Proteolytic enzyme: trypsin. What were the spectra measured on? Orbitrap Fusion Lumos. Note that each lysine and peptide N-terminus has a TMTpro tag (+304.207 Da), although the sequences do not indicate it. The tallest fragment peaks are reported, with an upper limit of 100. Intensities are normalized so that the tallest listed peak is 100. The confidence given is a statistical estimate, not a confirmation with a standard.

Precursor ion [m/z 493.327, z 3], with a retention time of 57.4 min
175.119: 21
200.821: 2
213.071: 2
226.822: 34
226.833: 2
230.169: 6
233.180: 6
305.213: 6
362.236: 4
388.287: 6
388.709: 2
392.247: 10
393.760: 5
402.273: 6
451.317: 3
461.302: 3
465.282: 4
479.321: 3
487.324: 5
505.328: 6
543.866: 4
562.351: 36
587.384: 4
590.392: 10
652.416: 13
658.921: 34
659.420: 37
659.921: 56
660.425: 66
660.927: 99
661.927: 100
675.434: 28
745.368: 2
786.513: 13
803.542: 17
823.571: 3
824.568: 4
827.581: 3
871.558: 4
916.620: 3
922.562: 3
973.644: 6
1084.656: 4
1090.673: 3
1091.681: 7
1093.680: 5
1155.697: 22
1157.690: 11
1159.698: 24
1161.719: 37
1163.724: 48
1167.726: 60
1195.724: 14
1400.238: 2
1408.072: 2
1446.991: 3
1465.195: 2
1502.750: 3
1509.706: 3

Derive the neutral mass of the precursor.
1476.959 Da [(m/z − 1.00728) × 3].

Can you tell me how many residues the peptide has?
8 residues long.

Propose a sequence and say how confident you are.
{"SLGLPVKR": "good", "SLGIPVKR": "speculative"}

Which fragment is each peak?
175.119 is y1+, 803.542 is y4+, 402.273 is y4++, 916.620 is y5+, 973.644 is y6+, 487.324 is y6++, 543.866 is y7++, 392.247 is b1+, 505.328 is b2+, 562.351 is b3+, 675.434 is b4+, 871.558 is b6+, 590.392 is y2-NH3+, 786.513 is y4-NH3+, 393.760 is y4-NH3++, 305.213 is cleaved tag

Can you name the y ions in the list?
y1, y4, y5, y6 and y7.

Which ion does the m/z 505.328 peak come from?
The identity of the m/z 505.328 peak is b2+: the first 2 residues (SL), charge 1+.

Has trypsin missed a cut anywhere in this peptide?
After K7; 1 in total.

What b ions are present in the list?
b1, b2, b3, b4 and b6.